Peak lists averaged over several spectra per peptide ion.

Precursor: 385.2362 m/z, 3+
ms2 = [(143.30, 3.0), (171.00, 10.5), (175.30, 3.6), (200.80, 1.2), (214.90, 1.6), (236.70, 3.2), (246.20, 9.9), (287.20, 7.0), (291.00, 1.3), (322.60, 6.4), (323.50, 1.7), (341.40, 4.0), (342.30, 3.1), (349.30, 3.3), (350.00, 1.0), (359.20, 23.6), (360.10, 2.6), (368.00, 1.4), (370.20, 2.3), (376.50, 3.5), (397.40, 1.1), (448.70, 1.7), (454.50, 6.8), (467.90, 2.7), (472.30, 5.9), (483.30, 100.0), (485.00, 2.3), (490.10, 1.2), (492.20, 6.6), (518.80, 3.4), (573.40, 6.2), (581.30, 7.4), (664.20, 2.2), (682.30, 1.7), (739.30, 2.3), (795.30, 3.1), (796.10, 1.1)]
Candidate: VAPEALTLLAR
Confidence: 99%
Close rivals: nothing close
Mods: none; Molecular formula: C52H92N14O15; Theoretical neutral mass: 1152.6867 Da; Bonds covered: 5 of 10; From protein: Fumarate hydratase class I, aerobic (fumA, P0AC33); Residues: 42-52; Organism: Escherichia coli
Peak assignments:
* 171.00 = b2+
* 236.70 = y4++
* 246.20 = y2+
* 287.20 = y5++
* 359.20 = y3+
* 360.10 = y3+ isotope
* 472.30 = y4+
* 483.30 = y9-H2O++
* 492.20 = y9++
* 573.40 = y5+
* 581.30 = b6+
* 795.30 = b8+

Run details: organism=Escherichia coli. Fragmented by CID. Fragment masses are of low resolution, good to about 0.5 m/z.